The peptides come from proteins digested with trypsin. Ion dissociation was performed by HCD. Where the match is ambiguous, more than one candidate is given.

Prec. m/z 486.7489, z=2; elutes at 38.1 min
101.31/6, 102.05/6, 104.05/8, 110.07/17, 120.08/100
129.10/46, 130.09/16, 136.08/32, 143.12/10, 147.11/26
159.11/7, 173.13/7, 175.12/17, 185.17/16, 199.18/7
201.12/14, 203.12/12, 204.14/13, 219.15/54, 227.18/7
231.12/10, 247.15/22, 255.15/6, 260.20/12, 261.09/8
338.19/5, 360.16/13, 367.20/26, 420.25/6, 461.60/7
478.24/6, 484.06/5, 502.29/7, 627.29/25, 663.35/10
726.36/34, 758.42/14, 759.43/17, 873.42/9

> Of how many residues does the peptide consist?
Its length is 8 residues.

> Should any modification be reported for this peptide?
No, none to report.

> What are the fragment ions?
102.05 imm E
104.05 imm M
120.08 imm F
129.10 y1-H2O
130.09 y1-NH3
136.08 imm Y
147.11 y1
203.12 VM-CO internal
204.14 y2
219.15 a2
231.12 VM internal
247.15 b2
261.09 ME internal
360.16 VME internal
367.20 y3
478.24 precursor-NH3++
627.29 y5
726.36 y6
873.42 y7

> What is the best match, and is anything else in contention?
VFVMEYGK
Assignment confidence: 0.99

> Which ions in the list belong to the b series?
b2.